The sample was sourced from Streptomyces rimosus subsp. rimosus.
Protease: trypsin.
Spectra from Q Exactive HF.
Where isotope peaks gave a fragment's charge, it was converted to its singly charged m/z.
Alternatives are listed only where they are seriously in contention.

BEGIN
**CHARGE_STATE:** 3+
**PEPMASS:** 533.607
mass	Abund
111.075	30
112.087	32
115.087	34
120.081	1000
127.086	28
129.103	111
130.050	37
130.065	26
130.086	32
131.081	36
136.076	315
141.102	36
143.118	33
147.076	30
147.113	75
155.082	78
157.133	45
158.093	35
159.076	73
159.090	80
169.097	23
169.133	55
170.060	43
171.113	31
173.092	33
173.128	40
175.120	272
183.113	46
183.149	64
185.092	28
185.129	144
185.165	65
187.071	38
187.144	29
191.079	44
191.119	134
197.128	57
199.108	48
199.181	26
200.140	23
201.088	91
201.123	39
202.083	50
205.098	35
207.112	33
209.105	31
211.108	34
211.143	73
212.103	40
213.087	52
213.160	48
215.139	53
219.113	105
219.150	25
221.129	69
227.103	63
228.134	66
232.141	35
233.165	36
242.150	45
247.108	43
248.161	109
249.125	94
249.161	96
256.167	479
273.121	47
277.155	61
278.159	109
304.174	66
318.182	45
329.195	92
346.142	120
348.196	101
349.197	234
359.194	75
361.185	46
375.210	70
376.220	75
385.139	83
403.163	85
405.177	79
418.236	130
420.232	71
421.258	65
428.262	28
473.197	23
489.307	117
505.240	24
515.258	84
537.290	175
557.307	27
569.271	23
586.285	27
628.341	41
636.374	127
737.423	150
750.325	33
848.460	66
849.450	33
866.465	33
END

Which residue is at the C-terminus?
K = lysine.

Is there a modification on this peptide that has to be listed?
The answer is no.

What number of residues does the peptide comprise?
14 amino acid residues.

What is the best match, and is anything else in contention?
LNSAEAFETFLQTK, 99%

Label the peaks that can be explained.
120.08 -> immonium F, 129.10 -> y1-H2O, 130.09 -> y1-NH3, 147.11 -> y1, 200.14 -> a2, 211.11 -> b2-NH3, 228.13 -> b2, 248.16 -> y2, 273.12 -> internal NSA, 359.19 -> y3-NH3, 376.22 -> y3, 489.31 -> y4, 586.29 -> b6, 636.37 -> y5, 737.42 -> y6, 848.46 -> y7-H2O, 866.47 -> y7

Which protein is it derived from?
Multifunctional 2-oxoglutarate metabolism enzyme (kgd, A0ABY3YYC2), residues 549 to 562.

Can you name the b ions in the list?
b2 and b6.

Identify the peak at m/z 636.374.
The m/z 636.374 peak is y5, meaning the last 5 residues (FLQTK), charge 1+.